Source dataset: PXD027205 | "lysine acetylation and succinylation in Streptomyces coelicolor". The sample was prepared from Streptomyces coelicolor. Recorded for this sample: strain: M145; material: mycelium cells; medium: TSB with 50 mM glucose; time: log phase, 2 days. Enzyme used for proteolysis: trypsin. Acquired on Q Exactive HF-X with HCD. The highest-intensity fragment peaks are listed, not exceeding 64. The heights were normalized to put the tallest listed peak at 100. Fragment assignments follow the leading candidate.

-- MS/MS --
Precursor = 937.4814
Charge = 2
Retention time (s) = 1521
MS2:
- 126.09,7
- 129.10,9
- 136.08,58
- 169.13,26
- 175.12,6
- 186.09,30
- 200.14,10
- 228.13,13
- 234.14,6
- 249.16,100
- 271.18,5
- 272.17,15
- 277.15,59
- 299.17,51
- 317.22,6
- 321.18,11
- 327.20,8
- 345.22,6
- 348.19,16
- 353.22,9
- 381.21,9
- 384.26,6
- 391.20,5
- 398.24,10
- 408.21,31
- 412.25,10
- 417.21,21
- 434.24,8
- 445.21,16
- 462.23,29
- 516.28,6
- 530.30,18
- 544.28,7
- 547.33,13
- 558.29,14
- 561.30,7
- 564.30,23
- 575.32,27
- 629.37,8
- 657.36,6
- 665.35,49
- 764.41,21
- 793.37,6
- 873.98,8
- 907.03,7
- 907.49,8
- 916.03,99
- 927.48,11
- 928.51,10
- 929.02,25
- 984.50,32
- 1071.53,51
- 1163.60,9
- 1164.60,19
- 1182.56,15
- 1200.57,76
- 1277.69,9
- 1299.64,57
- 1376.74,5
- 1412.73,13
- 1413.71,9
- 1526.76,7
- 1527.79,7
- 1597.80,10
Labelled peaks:
234.14	y2 +SK
321.18	y3 +S
408.21	y4 +S
564.30	y5 +K[Formyl]
665.35	y6 +T
764.41	y7 +V
927.48	y8 +Y
984.50	y9 +G
1071.53	y10 +S
1200.57	y11 +E
1299.64	y12 +V
1412.73	y13 +L
1526.76	y14 +N
1597.80	y15 +A
277.15	b2 +YI
348.19	b3 +A
462.23	b4 +N
575.32	b5 +L
129.10	y1-18
1182.56	y11-18
445.21	b4-17
558.29	b5-17
657.36	b6-17
249.16	a2
434.24	a4
547.33	a5
186.09	AN internal
200.14	NL-28 internal
228.13	NL internal
299.17	IAN internal
327.20	NLV internal
398.24	ANLV internal
412.25	IANL internal
136.08	Y immonium
Sequence: YIANLVESGYVTK[Formyl]SSSK - 90%
Modified residues: formylation on K13
Chemical formula: C83H132N20O29
Calculated mass: 1872.9469 Da
Precursor mass error: +0.7 ppm
Intensity explained: 70%
Taxon: Streptomyces coelicolor